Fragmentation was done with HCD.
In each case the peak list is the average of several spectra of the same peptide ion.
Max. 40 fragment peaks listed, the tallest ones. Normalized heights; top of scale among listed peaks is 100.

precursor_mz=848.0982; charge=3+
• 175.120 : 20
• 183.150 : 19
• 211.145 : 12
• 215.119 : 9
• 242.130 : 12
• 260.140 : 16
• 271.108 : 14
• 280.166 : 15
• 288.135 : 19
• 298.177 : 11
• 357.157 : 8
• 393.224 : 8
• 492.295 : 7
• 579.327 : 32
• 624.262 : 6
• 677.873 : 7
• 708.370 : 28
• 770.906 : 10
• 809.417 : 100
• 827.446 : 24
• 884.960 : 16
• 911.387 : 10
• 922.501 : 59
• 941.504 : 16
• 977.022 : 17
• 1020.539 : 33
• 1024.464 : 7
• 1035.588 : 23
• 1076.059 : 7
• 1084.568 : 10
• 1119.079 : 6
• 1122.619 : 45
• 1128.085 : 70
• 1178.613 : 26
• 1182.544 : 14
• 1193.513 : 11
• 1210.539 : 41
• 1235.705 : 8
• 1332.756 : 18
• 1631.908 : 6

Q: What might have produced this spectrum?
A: WTSQSALDLGEPLSLITESVFAR + a sodium ion in place of a proton (+21.982 Da) (site open)
How sure: 99%

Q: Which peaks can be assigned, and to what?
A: y1 (175.120) | internal PL-28 (183.150) | internal PL (211.145) | a2 (260.140) | internal PLS-18 (280.166) | b2 (288.135) | internal PLS (298.177) | b3-18 (357.157) | y3 (393.224) | y4 (492.295) | y5 (579.327) | y6 (708.370) | y14^2+ (770.906) | y7 (809.417) | y15^2+ (827.446) | y16^2+ (884.960) | y8 (922.501) | y17^2+ (941.504) | y18^2+ (977.022) | y19^2+ (1020.539) | y9 (1035.588) | y20-17^2+ (1076.059) | y20^2+ (1084.568) | y21-18^2+ (1119.079) | y10 (1122.619) | y21^2+ (1128.085) | y22^2+ (1178.613) | a11 (1182.544) | b11-17 (1193.513) | b11 (1210.539) | y11 (1235.705) | y12 (1332.756)

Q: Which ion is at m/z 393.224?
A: For m/z 393.224, the assignment is y3: the last 3 residues (FAR), charge 1+.

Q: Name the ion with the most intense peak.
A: Peak m/z 809.417 -> y7: the last 7 residues (TESVFAR), charge 1+.